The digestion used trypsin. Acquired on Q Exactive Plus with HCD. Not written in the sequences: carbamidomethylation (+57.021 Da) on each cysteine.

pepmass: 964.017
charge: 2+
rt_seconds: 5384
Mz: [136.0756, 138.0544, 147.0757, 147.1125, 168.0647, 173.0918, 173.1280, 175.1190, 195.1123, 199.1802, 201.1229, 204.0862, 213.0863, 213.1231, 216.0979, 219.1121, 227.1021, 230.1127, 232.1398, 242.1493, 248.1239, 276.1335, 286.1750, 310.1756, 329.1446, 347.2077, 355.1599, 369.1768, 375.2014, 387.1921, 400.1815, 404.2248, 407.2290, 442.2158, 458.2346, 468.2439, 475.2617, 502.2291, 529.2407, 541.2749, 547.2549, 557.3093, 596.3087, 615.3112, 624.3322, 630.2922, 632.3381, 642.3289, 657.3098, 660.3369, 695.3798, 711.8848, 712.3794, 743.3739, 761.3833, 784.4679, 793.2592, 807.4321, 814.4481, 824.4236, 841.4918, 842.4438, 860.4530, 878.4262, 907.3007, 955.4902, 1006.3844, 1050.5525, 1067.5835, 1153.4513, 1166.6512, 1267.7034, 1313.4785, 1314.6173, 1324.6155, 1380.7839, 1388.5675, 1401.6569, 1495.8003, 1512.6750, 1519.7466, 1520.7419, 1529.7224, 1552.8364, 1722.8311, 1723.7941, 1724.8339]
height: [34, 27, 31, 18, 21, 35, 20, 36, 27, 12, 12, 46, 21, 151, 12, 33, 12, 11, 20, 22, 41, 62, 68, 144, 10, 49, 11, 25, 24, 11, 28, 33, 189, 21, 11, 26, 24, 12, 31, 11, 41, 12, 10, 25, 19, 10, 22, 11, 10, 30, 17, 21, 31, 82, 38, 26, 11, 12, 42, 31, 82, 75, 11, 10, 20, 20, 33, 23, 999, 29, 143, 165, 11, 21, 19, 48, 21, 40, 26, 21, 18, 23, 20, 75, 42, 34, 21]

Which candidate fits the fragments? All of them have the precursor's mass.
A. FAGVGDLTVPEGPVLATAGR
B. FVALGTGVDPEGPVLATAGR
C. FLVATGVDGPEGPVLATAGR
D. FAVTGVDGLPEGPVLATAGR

FAGVGDLTVPEGPVLATAGR, candidate A.

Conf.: 99%
Explained peaks: int. AT (173.0918) | int. TV-CO (173.1280) | y1 (175.1190) | int. TV (201.1229) | b2 (219.1121) | int. PE (227.1021) | int. TAG (230.1127) | y2 (232.1398) | b3 (276.1335) | int. LAT (286.1750) | int. GVGD (329.1446) | a4 (347.2077) | b4 (375.2014) | y4-NH3 (387.1921) | y4 (404.2248) | y5-NH3 (458.2346) | y5 (475.2617) | b6-H2O (529.2407) | b6 (547.2549) | a7 (632.3381) | b7-H2O (642.3289) | b7 (660.3369) | b8-H2O (743.3739) | b8 (761.3833) | y8 (784.4679) | y9 (841.4918) | b9-H2O (842.4438) | b9 (860.4530) | prec-NH3++ (955.4902) | y11-NH3 (1050.5525) | y11 (1067.5835) | y12 (1166.6512) | y13 (1267.7034) | y14 (1380.7839) | y15 (1495.8003) | y16 (1552.8364)